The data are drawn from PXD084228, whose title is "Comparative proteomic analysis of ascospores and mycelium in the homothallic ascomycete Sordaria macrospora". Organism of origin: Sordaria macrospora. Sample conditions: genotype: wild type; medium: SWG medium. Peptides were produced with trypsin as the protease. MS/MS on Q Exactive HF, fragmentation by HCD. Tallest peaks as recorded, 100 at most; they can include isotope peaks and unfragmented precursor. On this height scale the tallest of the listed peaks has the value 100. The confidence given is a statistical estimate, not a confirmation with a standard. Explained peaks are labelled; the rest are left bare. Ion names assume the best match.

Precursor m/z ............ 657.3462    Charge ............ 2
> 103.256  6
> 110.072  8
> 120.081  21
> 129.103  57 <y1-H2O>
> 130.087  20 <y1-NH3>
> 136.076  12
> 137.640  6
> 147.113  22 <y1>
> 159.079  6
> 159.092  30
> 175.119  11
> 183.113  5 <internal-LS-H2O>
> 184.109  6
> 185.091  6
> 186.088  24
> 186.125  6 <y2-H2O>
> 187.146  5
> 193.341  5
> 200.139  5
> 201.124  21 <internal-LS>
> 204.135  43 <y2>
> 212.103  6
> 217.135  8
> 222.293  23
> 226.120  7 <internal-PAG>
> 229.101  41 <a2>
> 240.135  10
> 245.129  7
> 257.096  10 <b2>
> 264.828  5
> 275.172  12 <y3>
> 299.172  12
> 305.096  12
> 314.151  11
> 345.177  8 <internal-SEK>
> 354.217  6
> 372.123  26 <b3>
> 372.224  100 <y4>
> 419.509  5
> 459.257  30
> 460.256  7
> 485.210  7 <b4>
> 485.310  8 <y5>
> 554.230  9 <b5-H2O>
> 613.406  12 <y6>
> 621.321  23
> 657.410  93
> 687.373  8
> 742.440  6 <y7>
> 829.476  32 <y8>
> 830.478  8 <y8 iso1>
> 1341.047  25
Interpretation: C[Pyro-carbamidomethyl]IDLSEKLPAGK
How sure: moderate